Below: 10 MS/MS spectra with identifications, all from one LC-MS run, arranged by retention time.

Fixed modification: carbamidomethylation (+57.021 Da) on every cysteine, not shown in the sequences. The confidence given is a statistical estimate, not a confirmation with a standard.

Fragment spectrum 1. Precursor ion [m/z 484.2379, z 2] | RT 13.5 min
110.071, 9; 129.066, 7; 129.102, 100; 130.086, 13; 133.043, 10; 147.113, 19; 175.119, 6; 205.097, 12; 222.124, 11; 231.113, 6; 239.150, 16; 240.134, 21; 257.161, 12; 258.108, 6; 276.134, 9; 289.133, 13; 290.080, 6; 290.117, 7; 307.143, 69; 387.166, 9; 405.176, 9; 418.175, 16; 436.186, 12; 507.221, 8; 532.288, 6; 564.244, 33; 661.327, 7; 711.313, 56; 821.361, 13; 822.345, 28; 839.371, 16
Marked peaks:
147.11  y1
307.14  y2
436.19  y3
507.22  y4
564.24  y5
711.31  y6
839.37  y7
257.16  b2
532.29  b5
661.33  b6
821.36  b7
129.10  y1-H2O
130.09  y1-NH3
289.13  y2-H2O
290.12  y2-NH3
418.18  y3-H2O
822.35  y7-NH3
239.15  b2-H2O
240.13  b2-NH3
222.12  b4-H2O 2+
129.07  GA internal
205.10  FG internal
258.11  GAE internal
276.13  QF internal
290.08  EC internal
405.18  FGAE internal
133.04  imm C(cam)
Possible identities:
1) KQFGAECK (very strong)
Calculated monoisotopic mass: 966.4593 Da

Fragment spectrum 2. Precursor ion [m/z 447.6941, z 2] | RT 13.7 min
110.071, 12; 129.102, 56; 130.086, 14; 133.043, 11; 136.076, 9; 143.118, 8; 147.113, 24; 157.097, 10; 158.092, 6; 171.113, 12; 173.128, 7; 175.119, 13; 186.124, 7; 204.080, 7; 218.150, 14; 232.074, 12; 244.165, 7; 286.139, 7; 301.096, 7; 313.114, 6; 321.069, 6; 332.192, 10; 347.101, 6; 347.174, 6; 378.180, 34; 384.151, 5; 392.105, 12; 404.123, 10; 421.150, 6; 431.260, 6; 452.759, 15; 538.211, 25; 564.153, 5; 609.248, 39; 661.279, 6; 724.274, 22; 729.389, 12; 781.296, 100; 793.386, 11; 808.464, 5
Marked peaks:
147.11  y1
218.15  y2
378.18  y3
538.21  y4
609.25  y5
724.27  y6
781.30  y7
171.11  b2
286.14  b3
129.10  y1-H2O
130.09  y1-NH3
143.12  a2
204.08  AC-CO internal
232.07  AC internal
321.07  CC internal
347.10  DAC internal
392.11  ACC internal
404.12  GDAC internal
133.04  imm C(cam)
Possible identities:
1) IGDACCAK (very strong)
Calculated monoisotopic mass: 893.3735 Da

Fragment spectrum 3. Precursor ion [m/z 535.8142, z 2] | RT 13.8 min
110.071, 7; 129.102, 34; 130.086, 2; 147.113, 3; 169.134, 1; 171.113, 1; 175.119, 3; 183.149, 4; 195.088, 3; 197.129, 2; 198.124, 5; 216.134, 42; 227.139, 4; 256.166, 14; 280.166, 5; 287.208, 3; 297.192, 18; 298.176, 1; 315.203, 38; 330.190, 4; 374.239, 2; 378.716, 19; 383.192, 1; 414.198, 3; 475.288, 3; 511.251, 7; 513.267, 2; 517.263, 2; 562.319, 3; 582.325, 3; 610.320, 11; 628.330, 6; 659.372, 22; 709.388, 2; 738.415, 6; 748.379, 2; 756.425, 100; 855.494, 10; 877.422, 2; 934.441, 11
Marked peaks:
147.11  y1
374.24  y3
475.29  y4
562.32  y5
659.37  y6
330.19  y6 2+
756.43  y7
378.72  y7 2+
855.49  y8
216.13  b2
315.20  b3
129.10  y1-H2O
130.09  y1-NH3
738.42  y7-H2O
198.12  b2-H2O
297.19  b3-H2O
298.18  b3-NH3
287.21  a3
169.13  VP-CO internal
197.13  VP internal
383.19  PPST internal
414.20  PSTQ internal
511.25  PPSTQ internal
513.27  PSTQV internal
610.32  PPSTQV internal
Possible identities:
1) SKVPPSTQVK (very strong)
Calculated monoisotopic mass: 1069.6132 Da

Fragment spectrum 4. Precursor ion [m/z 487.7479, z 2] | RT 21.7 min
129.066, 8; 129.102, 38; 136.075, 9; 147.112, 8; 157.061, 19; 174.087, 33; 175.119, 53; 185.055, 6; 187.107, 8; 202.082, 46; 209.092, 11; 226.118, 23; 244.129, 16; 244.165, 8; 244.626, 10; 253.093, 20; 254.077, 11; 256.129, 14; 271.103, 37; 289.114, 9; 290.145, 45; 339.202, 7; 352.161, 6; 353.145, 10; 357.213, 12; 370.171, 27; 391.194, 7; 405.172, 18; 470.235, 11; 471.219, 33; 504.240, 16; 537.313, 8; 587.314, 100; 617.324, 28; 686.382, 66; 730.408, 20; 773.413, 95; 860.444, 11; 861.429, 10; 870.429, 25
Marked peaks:
175.12  y1
391.19  y3
244.63  y4 2+
587.31  y5
686.38  y6
773.41  y7
860.44  y8
202.08  b2
289.11  b3
470.24  y4-H2O
471.22  y4-NH3
185.06  b2-NH3
271.10  b3-H2O
370.17  b4-H2O
174.09  a2
187.11  SV internal
Possible identities:
1) NSSVVPSER (very strong)
Calculated monoisotopic mass: 973.4829 Da

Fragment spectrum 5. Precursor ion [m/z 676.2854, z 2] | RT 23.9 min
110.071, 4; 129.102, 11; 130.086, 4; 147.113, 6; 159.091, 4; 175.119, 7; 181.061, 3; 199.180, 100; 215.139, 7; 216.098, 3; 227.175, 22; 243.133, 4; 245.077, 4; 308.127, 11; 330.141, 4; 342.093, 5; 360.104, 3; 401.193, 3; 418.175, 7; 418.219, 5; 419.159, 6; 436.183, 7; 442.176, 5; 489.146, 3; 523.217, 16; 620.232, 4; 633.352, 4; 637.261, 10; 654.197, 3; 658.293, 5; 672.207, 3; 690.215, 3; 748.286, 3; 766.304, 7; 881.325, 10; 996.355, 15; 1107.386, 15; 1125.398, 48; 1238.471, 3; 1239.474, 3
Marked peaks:
147.11  y1
436.18  y3
523.22  y4
637.26  y5
766.30  y6
881.33  y7
996.36  y8
1125.40  y9
1238.47  y10
227.18  b2
129.10  y1-H2O
130.09  y1-NH3
418.18  y3-H2O
419.16  y3-NH3
620.23  y5-NH3
748.29  y6-H2O
1107.39  y9-H2O
199.18  a2
215.14  IE-CO internal
243.13  IE internal
245.08  ED internal
342.09  EDD-H2O internal
360.10  EDD internal
489.15  EDDE internal
1239.47  y10 13C
Possible identities:
1) LIEDDENSQ[+0.9840]CK (very strong)
Calculated monoisotopic mass: 1350.5609 Da

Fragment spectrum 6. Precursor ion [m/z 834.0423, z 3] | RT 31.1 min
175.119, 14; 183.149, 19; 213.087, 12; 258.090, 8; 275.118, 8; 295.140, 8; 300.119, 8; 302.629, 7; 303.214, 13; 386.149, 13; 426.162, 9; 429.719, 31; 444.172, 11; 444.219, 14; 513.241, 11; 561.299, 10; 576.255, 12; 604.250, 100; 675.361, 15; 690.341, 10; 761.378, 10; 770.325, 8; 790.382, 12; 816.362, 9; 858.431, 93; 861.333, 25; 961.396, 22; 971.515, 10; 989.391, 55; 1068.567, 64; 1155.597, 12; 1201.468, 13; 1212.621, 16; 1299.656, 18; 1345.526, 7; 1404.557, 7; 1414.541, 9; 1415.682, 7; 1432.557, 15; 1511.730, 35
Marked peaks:
175.12  y1
303.21  y2
561.30  y4
690.34  y5
761.38  y6
858.43  y7
429.72  y7 2+
971.52  y8
1068.57  y9
1155.60  y10
1212.62  y11
1299.66  y12
1511.73  y14
444.22  b4
604.25  b5
302.63  b5 2+
861.33  b7
989.39  b8
1201.47  b10
1345.53  b12
1432.56  b13
1414.54  b13-H2O
576.26  a5
961.40  a8
1404.56  a13
213.09  PD internal
258.09  CP internal
300.12  PDS internal
386.15  PCQ internal
444.17  PDSGS internal
Possible identities:
1) RSEACPCQPDSGSPLPAEEEKR (very strong)
Calculated monoisotopic mass: 2499.1118 Da

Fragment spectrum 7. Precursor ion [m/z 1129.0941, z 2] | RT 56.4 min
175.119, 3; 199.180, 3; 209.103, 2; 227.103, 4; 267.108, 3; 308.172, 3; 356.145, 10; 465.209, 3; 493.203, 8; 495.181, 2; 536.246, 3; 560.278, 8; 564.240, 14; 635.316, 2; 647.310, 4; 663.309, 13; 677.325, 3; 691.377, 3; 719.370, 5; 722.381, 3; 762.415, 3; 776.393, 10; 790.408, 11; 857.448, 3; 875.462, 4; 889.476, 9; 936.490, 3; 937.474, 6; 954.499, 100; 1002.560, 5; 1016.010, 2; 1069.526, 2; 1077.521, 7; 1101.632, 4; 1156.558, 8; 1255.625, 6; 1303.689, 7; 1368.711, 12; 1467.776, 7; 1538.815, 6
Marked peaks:
175.12  y1
560.28  y5
647.31  y6
857.45  y8
954.50  y9
1069.53  y10
1156.56  y11
1255.63  y12
1368.71  y13
1467.78  y14
1538.82  y15
1016.01  y19 2+
719.37  b6
790.41  b7
889.48  b8
1002.56  b9
1101.63  b10
1303.69  b12
936.49  y9-H2O
937.47  y9-NH3
199.18  a2
691.38  a6
762.42  a7
209.10  HA internal
227.10  PE internal
267.11  EH internal
308.17  HAV internal
356.15  PEE internal
493.20  PEEH internal
564.24  PEEHA internal
663.31  PEEHAV internal
Possible identities:
1) ILPEEHAVLVSDPPLSPSSNR (very strong)
Calculated monoisotopic mass: 2256.1750 Da

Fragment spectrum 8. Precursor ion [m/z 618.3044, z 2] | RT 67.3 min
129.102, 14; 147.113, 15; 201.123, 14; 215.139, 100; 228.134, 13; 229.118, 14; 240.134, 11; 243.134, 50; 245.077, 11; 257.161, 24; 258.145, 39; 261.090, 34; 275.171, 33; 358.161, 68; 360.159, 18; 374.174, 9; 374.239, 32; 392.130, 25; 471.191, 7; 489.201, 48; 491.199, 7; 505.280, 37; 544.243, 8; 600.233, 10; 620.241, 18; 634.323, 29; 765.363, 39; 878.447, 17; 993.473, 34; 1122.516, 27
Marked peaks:
147.11  y1
275.17  y2
374.24  y3
505.28  y4
634.32  y5
765.36  y6
878.45  y7
993.47  y8
1122.52  y9
243.13  b2
358.16  b3
129.10  y1-H2O
257.16  y2-H2O
258.15  y2-NH3
215.14  a2
201.12  DL-CO internal
228.13  VQ internal
229.12  DL internal
245.08  ED internal
261.09  ME internal
360.16  DLM internal
374.17  LME internal
392.13  MEM internal
489.20  EDLM internal
491.20  MEMV internal
Possible identities:
1) IEDLMEMVQK (very strong)
Calculated monoisotopic mass: 1234.5937 Da

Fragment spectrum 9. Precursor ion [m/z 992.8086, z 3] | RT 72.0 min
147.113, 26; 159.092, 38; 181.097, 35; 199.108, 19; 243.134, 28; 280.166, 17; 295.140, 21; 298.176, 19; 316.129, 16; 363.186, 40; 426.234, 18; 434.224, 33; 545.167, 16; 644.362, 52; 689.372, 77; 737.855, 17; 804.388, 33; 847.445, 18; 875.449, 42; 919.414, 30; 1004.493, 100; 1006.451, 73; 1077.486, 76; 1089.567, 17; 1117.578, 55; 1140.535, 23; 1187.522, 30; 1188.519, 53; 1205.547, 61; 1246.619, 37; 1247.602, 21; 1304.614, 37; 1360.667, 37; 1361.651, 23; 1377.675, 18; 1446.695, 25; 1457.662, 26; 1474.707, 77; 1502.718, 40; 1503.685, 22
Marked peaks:
147.11  y1
363.19  y3
434.22  y4
644.36  y6
804.39  y7
919.41  y8
1006.45  y9
1077.49  y10
1205.55  y11
1304.61  y12
1502.72  y14
689.37  b7
875.45  b8
1004.49  b9
1117.58  b10
1246.62  b11
1360.67  b12
1474.71  b13
737.86  b13 2+
1187.52  y11-H2O
1188.52  y11-NH3
1457.66  b13-NH3
181.10  PT-H2O internal
199.11  PT internal
243.13  EI internal
280.17  PTV-H2O internal
298.18  PTV internal
316.13  WE internal
426.23  PTVQ internal
159.09  imm W
Possible identities:
1) RGFSAGLWEIENNPTVQASDCPLASEK (very strong)
Calculated monoisotopic mass: 2975.4083 Da

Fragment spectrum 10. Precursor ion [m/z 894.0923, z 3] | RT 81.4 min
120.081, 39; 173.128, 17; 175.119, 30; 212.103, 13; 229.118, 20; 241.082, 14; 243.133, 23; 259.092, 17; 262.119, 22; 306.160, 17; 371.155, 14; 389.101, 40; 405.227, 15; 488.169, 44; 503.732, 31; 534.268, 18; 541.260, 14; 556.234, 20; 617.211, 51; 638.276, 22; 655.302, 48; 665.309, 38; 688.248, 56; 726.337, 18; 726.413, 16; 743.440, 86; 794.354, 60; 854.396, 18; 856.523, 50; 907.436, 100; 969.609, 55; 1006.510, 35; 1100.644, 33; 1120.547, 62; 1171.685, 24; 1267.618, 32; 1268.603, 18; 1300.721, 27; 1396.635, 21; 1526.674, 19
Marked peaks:
175.12  y1
306.16  y2
405.23  y3
534.27  y4
665.31  y5
794.35  y6
907.44  y7
1006.51  y8
1120.55  y9
1267.62  y10
212.10  b2
556.23  b6
655.30  b7
726.34  b8
854.40  b9
638.28  b7-NH3
229.12  EV internal
241.08  EE-H2O internal
243.13  LE internal
259.09  EE internal
262.12  FN internal
371.16  PGTD internal
541.26  PGTDAV internal
120.08  imm F
Possible identities:
1) NPGTDAVAQTSLEEFNVLEMEVMR (very strong)
Calculated monoisotopic mass: 2679.2520 Da

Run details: Sample origin: Homo sapiens. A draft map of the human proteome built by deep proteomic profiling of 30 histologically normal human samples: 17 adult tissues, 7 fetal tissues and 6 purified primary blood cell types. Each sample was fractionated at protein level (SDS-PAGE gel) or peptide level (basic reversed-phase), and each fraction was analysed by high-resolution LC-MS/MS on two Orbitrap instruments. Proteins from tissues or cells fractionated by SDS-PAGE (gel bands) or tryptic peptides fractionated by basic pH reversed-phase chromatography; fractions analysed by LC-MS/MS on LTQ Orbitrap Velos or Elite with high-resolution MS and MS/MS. Proteolysis was carried out with trypsin. Fragmentation was carried out by HCD.